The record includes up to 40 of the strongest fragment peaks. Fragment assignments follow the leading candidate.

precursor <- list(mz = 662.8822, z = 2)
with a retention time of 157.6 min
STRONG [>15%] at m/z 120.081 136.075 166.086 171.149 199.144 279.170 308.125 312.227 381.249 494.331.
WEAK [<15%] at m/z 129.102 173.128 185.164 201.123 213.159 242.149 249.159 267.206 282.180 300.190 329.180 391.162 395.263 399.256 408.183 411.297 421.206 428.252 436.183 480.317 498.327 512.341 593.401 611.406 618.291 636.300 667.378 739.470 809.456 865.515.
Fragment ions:
- 166.086: y1
- 279.170: y2
- 199.144: b2
- 312.227: b3
- 411.297: b4
- 498.327: b5
- 611.406: b6
- 739.470: b7
- 480.317: b5-H2O
- 593.401: b6-H2O
- 865.515: b9-H2O
- 171.149: a2
- 173.128: int. SL-CO
- 185.164: int. VL-CO
- 201.123: int. SL
- 213.159: int. VL
- 242.149: int. LQ
- 282.180: int. LVS-H2O
- 300.190: int. LVS
- 308.125: int. SGY
- 329.180: int. SLQ
- 421.206: int. SGYL
- 428.252: int. VSLQ
- 436.183: int. QSGY
- 120.081: immonium F
- 136.075: immonium Y
Peptide call: VVLVSLQSGYLF, 0.99
Mods: none
Mass error: +4.5 ppm
Organism: Homo sapiens
Residues the ladder does not order: S8-Y10

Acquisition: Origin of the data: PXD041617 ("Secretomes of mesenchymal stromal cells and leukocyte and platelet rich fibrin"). The sample derives from Homo sapiens. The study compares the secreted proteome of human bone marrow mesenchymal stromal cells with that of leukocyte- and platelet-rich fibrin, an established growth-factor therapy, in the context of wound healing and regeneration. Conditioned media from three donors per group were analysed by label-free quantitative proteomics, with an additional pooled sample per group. Conditions of this sample: material: L-PRF conditioned medium; extract: conditioned medium, 3 kDa ultrafiltration. Protease: trypsin. Precursors were fragmented using HCD; instrument: LTQ Orbitrap Elite.